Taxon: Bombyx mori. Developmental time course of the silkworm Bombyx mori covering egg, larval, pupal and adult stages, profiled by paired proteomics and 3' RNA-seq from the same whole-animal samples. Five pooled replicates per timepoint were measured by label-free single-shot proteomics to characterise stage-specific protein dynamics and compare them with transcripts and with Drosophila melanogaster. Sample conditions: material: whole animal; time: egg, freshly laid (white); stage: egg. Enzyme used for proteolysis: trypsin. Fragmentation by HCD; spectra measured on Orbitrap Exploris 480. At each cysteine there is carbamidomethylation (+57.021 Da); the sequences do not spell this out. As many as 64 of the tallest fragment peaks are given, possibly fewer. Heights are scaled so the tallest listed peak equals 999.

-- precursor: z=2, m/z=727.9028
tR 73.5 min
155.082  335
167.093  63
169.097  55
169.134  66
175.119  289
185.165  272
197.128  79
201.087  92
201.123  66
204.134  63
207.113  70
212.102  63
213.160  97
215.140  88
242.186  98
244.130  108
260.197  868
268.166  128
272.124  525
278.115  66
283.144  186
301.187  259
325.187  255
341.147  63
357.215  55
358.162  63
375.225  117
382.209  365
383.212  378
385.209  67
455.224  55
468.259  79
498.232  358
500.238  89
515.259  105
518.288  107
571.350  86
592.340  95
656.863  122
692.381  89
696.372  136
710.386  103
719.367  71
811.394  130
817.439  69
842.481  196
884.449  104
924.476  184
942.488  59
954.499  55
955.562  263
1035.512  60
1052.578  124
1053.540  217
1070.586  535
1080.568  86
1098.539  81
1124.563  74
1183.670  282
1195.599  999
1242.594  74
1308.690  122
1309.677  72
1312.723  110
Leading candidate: AAELDLDRPVDLK
Estimated confidence: very likely, 90%
Mods: none | Monoisotopic mass: 1453.7777 Da | Backbone bonds with an ion: 10 of 12 | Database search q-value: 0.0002 | Measured neutral mass: 1453.791 Da
Fragment matches: {"y2": 260.197, "y3": 375.225, "y5": 571.350, "y7": 842.481, "y8": 955.562, "y9": 1070.586, "y10": 1183.670, "y10++": 592.340, "y11": 1312.723, "y11++": 656.863, "y12++": 692.381, "b3": 272.124, "b4": 385.209, "b5": 500.238, "b8": 884.449, "b10": 1080.568, "b11": 1195.599, "b12": 1308.690, "y2-H2O": 242.186, "y3-H2O": 357.215, "y9-H2O": 1052.578, "a3": 244.130, "int(PV-CO)": 169.134, "int(PV)": 197.128, "int(AE)": 201.087, "int(ELD)": 358.162, "int(DRPV)": 468.259}